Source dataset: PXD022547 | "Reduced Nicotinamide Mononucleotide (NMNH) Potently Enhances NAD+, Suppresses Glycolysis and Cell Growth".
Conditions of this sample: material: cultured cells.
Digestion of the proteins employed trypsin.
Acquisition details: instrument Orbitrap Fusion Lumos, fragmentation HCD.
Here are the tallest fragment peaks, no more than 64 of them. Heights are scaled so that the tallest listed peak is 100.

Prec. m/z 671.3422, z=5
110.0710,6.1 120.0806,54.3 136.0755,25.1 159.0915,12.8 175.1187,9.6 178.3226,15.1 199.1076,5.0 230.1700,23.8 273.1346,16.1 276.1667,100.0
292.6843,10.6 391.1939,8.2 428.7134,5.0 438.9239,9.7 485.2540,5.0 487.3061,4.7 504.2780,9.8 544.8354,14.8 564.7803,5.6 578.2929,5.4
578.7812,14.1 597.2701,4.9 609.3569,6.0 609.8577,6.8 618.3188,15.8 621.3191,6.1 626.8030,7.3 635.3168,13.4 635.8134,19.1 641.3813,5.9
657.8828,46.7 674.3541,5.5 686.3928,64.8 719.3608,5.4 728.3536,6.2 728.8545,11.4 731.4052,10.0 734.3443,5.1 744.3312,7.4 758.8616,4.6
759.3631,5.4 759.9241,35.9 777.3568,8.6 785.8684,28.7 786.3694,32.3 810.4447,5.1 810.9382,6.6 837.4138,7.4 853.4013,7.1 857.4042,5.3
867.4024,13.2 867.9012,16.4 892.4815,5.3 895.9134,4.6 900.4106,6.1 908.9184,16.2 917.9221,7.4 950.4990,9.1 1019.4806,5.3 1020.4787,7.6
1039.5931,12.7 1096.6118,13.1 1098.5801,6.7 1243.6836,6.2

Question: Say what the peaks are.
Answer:
175.12	y1
276.17	y2
391.19	y3
504.28	y4
618.32	y5
731.41	y6
544.84	y7 2+
609.36	y8 2+
657.88	y9 2+
438.92	y9 3+
686.39	y10 2+
759.92	y11 2+
810.44	y12 2+
1019.48	b6
635.32	b8 2+
728.35	b9 2+
785.87	b10 2+
867.40	b11 2+
917.92	b12 2+
626.80	b8-NH3 2+
777.36	b10-NH3 2+
908.92	b12-H2O 2+
273.13	a2
487.31	internal EK[TMT6plex]
641.38	internal GPEK[TMT6plex]
719.36	internal DDMK[TMT6plex]
110.07	H immonium
120.08	F immonium
136.08	Y immonium
159.09	W immonium
230.17	cleaved tag
609.86	y8 2+ isotope
635.81	b8 2+ isotope
786.37	b10 2+ isotope
867.90	b11 2+ isotope

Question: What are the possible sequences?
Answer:
* NWDDMK[TMT6plex]HLWDYTFGPEK[TMT6plex]LNIDTR, probability 99%

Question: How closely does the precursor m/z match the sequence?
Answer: Referenced to the computed m/z of 671.3423, the error is -0.2 ppm.

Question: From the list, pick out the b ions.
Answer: b6, b8, b9, b10, b11 and b12.

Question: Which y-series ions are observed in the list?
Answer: y1, y2, y3, y4, y5, y6, y7, y8, y9, y10, y11 and y12.